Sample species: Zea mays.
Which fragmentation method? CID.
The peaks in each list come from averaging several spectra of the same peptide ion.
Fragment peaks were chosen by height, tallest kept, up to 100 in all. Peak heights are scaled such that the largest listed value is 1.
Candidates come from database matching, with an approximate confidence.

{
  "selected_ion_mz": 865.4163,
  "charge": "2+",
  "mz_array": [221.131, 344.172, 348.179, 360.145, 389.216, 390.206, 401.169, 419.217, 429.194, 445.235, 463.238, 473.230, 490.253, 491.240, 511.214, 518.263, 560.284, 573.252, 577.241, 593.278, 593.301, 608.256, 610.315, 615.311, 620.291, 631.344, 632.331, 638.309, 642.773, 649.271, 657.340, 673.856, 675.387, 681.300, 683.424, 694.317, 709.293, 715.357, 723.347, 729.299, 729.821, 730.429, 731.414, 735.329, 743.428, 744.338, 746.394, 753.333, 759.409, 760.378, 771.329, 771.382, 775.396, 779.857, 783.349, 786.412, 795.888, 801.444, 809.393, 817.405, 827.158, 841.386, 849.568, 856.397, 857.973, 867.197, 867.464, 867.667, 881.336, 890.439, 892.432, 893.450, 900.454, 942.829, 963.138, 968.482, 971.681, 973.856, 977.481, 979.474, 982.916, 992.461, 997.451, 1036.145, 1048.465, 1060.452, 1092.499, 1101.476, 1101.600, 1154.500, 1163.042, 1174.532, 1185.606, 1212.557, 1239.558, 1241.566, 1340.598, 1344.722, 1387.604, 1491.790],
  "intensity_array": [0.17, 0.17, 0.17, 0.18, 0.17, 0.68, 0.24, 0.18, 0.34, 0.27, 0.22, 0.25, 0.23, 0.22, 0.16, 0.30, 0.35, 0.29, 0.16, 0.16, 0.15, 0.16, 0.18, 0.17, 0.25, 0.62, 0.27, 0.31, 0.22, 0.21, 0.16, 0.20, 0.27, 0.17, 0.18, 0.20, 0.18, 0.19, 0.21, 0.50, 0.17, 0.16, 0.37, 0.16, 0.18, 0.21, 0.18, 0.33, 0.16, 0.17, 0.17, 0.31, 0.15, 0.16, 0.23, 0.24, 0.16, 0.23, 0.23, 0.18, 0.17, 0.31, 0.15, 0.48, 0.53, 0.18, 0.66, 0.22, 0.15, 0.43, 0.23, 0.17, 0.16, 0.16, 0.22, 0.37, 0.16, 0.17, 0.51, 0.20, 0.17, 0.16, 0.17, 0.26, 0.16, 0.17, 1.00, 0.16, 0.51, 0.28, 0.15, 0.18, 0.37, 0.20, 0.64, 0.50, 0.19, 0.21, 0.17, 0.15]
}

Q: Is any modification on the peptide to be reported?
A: Yes, record carbamidomethylation on C8.

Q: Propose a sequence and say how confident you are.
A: LETFFDSC[+57.0215]VLQGWK [0.99]

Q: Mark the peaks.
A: 344.172: b3, 390.206: y3, 473.230: b4-H2O, 491.240: b4, 511.214: int. TFFD, 518.263: y4, 610.315: a5, 620.291: y10^2, 631.344: y5, 638.309: b5, 735.329: b6-H2O, 744.338: y12^2, 753.333: b6, 856.397: precursor-H2O^2, 890.439: y7, 977.481: y8, 1092.499: y9, 1212.557: b10, 1239.558: y10, 1340.598: b11

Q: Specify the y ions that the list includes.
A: y3, y4, y5, y7, y8, y9, y10 and y12.

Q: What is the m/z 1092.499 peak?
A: m/z 1092.499 is labelled y9, which refers to the last 9 residues (DSCVLQGWK), charge 1+.

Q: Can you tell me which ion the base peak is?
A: m/z 1092.499 is y9: the last 9 residues (DSCVLQGWK), charge 1+.

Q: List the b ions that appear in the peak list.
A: b3, b4, b5, b6, b10 and b11.